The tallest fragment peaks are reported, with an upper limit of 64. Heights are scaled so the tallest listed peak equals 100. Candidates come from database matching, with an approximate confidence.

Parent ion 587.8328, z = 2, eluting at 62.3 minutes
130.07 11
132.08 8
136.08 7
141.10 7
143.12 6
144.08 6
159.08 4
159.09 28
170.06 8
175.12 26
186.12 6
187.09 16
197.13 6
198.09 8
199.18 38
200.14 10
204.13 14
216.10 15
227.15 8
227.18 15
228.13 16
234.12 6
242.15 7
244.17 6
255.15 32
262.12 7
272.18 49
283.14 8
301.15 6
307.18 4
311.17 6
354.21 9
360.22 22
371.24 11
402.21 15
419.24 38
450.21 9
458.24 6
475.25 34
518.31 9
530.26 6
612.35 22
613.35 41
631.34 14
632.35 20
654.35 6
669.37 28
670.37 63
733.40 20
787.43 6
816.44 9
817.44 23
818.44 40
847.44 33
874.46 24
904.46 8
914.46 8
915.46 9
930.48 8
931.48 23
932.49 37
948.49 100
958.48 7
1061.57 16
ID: ILTNTNVPFR [99%]
Monoisotopic mass: 1173.6506 Da | Intensity explained: 31% | Bond coverage: 8 of 9 | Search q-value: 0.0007 | Protein: Protein DETOXIFICATION (KK1_030036, A0A151S0C9) | Protein's organism: Cajanus cajan | Measured neutral mass: 1173.651 Da | Order not fixed by the main ion series: P8-F9
Peak annotations:
175.12 → y1+
199.18 → a2+
227.18 → b2+
311.17 → internal NVP
402.21 → y3-NH3+
419.24 → y3+
458.24 → internal NVPF
518.31 → y4+
632.35 → y5+
733.40 → y6+
847.44 → y7+
930.48 → y8-H2O+
948.49 → y8+
1061.57 → y9+

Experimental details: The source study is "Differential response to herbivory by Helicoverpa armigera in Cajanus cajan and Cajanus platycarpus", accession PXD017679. Species sampled: Cajanus cajan. Conditions of this sample: material: leaf. For digestion, trypsin was used. Analysis was carried out on Q Exactive HF.